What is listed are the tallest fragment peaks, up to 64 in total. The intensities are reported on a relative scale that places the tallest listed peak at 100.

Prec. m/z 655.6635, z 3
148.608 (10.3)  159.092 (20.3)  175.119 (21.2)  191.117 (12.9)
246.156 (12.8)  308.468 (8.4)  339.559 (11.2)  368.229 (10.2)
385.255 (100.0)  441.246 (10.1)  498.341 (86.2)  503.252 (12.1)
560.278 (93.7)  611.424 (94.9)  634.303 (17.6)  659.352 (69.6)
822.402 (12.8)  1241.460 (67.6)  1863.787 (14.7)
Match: AFGRSDFDDDDIILPLR (probable)
Modifications: none
Chemical formula: C87H133N23O29
Calculated mass: 1963.9640 Da
Precursor error: +2.4 ppm
Explained intensity: 57%
Bonds covered: 5 of 16
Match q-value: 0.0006
Source protein: Extracellular serine/threonine protein kinase CeFam20 (famk-1, Q9XTW2)
Residues: 391-407
Species: Caenorhabditis elegans
Peaks accounted for: 175.119 y1, 191.117 a2, 368.229 y3-NH3, 385.255 y3, 498.341 y4, 611.424 y5, 1241.460 b11

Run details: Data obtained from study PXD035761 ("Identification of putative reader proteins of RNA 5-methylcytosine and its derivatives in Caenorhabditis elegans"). The sample was sourced from Caenorhabditis elegans. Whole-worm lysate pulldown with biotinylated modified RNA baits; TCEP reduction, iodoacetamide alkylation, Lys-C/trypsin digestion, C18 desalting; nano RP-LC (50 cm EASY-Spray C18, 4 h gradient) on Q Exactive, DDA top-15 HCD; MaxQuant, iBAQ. The sample: material: whole worm lysate, RNA bait pulldown; time: gravid adult; medium: NGM plates with E. coli HB101. Protease used: trypsin. The instrument was Q Exactive. Processing: isotope clusters collapsed and converted to charge 1; other peaks left as measured.